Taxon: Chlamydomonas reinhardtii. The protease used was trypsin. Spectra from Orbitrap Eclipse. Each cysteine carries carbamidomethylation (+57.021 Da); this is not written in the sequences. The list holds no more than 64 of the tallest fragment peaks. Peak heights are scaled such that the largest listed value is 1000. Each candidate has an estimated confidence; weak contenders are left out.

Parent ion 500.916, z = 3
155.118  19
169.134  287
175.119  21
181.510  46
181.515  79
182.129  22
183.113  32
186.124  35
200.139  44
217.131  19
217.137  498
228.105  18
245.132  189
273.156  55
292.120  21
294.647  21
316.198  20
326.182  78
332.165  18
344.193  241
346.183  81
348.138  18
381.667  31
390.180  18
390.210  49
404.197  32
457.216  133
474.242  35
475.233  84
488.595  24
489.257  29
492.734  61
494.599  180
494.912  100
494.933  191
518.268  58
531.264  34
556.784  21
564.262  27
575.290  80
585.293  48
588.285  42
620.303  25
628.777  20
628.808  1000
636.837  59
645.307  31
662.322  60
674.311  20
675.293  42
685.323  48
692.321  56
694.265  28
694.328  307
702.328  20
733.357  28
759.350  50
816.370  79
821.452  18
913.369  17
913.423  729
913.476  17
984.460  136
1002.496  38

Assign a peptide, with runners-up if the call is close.
IMSGKAPGGGGGGQGGGR
Confidence: 99%

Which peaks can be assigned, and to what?
y1 (175.119) | int GK (186.124) | int KA (200.139) | a2 (217.137) | b2 (245.132) | int SGK (273.156) | y7²⁺ (294.647) | b3 (332.165) | int SGKA (344.193) | y4 (346.183) | int MSGK (404.197) | y12²⁺ (457.216) | y5 (474.242) | y13²⁺ (492.734) | precursor-H2O³⁺ (494.912) | y6 (531.264) | y14²⁺ (556.784) | y15²⁺ (585.293) | y7 (588.285) | y16²⁺ (628.808) | y8 (645.307) | y17-H2O²⁺ (685.323) | y17²⁺ (694.328) | y9 (702.328) | y10 (759.350) | y11 (816.370) | y12 (913.423) | y13 (984.460)
Likely co-fragmented peptide: QVAAKPTAASGGAGSAR/3 at m/z 500.60, with y4 (390.210) | y6 (518.268) | y7 (575.290) | y8 (662.322) | y9 (733.357) | y12 (1002.496)